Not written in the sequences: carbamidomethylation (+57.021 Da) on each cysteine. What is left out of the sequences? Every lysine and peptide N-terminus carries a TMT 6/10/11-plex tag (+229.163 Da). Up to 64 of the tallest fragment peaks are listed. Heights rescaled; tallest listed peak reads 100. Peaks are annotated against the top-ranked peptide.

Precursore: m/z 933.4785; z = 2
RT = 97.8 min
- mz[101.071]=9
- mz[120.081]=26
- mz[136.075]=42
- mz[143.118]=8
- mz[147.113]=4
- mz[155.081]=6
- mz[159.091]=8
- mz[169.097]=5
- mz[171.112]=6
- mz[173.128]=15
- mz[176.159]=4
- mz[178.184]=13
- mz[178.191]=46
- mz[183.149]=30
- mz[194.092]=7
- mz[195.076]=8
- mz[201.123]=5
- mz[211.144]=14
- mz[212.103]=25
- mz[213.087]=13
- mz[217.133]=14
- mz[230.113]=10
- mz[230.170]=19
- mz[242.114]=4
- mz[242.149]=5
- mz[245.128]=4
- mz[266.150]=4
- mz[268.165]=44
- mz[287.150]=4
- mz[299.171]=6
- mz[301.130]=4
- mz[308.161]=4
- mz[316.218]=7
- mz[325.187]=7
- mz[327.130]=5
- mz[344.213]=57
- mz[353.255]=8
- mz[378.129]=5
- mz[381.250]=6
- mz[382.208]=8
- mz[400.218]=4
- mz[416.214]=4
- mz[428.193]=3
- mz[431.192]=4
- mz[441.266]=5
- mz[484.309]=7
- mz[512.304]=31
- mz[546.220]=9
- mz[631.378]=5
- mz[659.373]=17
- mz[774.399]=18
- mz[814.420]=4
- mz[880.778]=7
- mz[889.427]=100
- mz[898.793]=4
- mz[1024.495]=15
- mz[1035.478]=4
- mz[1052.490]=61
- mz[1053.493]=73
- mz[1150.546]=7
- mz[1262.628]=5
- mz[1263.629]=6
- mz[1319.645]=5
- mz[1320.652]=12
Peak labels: 101.071 immonium Q, 120.081 immonium F, 136.075 immonium Y, 143.118 internal LG-CO, 169.097 internal PA, 171.112 internal LG, 173.128 internal TV-CO, 183.149 internal PL-CO, 201.123 internal TV, 211.144 internal PL, 212.103 internal QT-H2O, 230.113 internal QT, 230.170 cleaved tag, 242.149 internal LQ, 268.165 internal PLG, 299.171 internal GLQ, 316.218 a1, 344.213 b1, 378.129 internal FDD, 381.250 internal PLGL, 400.218 internal GLQT, 416.214 y4-H2O, 431.192 internal PAFD, 441.266 b2, 484.309 a3, 512.304 b3, 546.220 internal PAFDD, 631.378 a4, 659.373 b4, 774.399 b5, 889.427 b6, 1024.495 a7, 1052.490 b7, 1053.493 b7 isotope, 1262.628 b9, 1263.629 b9 isotope, 1319.645 b10
Likeliest peptide: NPAFDDYPLGLQTVS (firm)
PTMs: only the fixed ones
Error: +0.8 ppm
Taxon: Homo sapiens
Neutral mass: 1864.942 Da
Order not shown by the fragments: P8-L9, L11-S15

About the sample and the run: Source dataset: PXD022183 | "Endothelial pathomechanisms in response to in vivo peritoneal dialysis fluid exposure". The sample was prepared from Homo sapiens. Peptides were produced with trypsin as the protease. Acquired on Q Exactive with HCD.